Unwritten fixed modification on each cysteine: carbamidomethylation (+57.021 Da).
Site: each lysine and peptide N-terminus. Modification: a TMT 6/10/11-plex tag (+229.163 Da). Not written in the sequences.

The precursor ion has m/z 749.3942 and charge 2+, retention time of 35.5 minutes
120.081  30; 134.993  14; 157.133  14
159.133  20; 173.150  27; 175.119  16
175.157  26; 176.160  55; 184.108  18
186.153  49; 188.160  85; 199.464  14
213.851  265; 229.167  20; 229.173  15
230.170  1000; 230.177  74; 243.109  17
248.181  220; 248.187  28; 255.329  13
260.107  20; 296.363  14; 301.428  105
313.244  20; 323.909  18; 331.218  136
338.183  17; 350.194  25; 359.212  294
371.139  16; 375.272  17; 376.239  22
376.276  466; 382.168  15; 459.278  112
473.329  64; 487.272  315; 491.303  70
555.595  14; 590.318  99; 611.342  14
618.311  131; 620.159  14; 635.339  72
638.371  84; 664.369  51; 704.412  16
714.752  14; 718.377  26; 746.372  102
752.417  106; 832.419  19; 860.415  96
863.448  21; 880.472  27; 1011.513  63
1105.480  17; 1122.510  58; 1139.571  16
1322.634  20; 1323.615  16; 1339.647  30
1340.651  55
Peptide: EQMQNFDK
Est. probability: 0.99
PTMs: only the fixed ones; Explained intensity: 67%; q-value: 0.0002; Stretches of unproven order: none
What each peak is:
376.276: y1
491.303: y2
638.371: y3
752.417: y4
880.472: y5
1011.513: y6
1139.571: y7
359.212: b1
487.272: b2
618.311: b3
746.372: b4
860.415: b5
1122.510: b7
863.448: y5-NH3
1105.480: b7-NH3
331.218: a1
459.278: a2
590.318: a3
718.377: a4
832.419: a5
243.109: int(QN)
260.107: int(QM)
120.081: immonium F
230.170: tag ion

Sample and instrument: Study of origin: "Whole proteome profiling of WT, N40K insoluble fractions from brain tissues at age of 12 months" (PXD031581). Biological source: Mus musculus. Experimental condition: run type: fraction series; material: hippocampus; time: 12 months of age; extract: RIPA-insoluble fraction (8 M urea, 2% SDS); tmt mix: wild type and N40K transgenic; fraction: 35. Protein digestion was performed with trypsin. For these measurements the instrument was Q Exactive HF and fragmentation was done by HCD.